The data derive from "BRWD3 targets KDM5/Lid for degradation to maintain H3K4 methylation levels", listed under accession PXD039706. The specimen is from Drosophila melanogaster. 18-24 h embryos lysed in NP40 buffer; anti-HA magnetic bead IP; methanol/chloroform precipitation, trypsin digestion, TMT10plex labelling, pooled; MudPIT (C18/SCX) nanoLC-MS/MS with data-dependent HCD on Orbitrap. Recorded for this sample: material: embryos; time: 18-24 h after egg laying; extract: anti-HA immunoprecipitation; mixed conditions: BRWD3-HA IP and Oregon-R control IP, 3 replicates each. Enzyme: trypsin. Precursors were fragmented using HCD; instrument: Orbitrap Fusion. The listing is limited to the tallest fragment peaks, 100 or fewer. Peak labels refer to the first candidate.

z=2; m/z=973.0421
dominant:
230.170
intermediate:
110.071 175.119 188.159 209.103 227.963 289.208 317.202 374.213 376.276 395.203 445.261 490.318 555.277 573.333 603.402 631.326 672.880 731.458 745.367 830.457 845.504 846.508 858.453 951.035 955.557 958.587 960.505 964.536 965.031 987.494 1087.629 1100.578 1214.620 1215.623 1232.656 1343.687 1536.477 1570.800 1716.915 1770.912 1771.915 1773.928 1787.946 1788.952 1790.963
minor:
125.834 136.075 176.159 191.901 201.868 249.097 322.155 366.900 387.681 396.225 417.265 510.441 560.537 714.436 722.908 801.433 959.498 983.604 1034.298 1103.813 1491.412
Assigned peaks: 376.276 = y(1) +K[+229.1629], 490.318 = y(2) +N, 603.402 = y(3) +L, 731.458 = y(4) +Q, 845.504 = y(5) +N, 958.587 = y(6) +L, 1087.629 = y(7) +E, 317.202 = b(1) +[+229.1629]-S, 445.261 = b(2) +Q, 631.326 = b(4) +GE, 745.367 = b(5) +N, 858.453 = b(6) +L, 987.494 = b(7) +E, 1100.578 = b(8) +L, 1214.620 = b(9) +N, 714.436 = y(4)-NH3, 289.208 = a(1), 417.265 = a(2), 830.457 = a(6), 959.498 = a(7), 964.536 = parent-NH3^2+, 230.170 = tag ion, 965.031 = parent-NH3^2+ M+1, 1215.623 = b(9) M+1
Interpretation: [+229.1629]-SQGENLELNQLNK[+229.1629] 99%
PTMs: a TMT 6/10/11-plex tag on the N-terminus and a TMT 6/10/11-plex tag on K13
Mass error: +0.7 ppm
Backbone bonds with an ion: 11 of 12
Source protein: Eukaryotic translation initiation factor 2A (eIF2A, Q9VNX8)
Species: Drosophila melanogaster
Observed mass: 1944.070 Da
Stretches of unproven order: G3-E4